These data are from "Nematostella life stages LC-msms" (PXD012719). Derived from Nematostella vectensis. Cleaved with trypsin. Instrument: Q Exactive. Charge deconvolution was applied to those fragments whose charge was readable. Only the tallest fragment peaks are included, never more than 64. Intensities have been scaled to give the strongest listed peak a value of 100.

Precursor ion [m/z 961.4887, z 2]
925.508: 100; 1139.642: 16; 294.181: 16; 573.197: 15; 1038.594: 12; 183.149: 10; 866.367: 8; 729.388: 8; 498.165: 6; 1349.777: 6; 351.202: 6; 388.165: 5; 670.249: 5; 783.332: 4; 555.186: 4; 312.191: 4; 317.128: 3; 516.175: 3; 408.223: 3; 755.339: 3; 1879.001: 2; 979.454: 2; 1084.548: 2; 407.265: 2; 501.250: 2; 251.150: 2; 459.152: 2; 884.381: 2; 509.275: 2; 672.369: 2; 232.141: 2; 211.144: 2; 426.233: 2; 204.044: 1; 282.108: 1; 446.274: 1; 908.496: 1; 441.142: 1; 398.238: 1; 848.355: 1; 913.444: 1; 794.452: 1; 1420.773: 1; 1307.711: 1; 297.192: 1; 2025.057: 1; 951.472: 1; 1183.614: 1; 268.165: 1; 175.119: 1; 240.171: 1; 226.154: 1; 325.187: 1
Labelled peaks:
  925.508 y9+
  1139.642 y11+
  294.181 PIT-H2O internal
  573.197 b6+
  1038.594 y10+
  183.149 PI-CO internal
  866.367 b9-H2O+
  729.388 y7+
  498.165 b5-H2O+
  1349.777 y13+
  351.202 PVGP internal
  670.249 b7+
  783.332 b8+
  555.186 b6-H2O+
  312.191 PIT internal
  516.175 b5+
  755.339 a8+
  979.454 b10-H2O+
  459.152 b4+
  884.381 b9+
  672.369 y6+
  232.141 y2+
  211.144 PI internal
  446.274 y4+
  441.142 b4-H2O+
  268.165 GPI internal
  175.119 y1+
  325.187 GGPI internal
Call: C[Pyro-carbamidomethyl]VDTGGPITIPVGPETLGR
Probability: 0.70
Observed mass: 1920.963 Da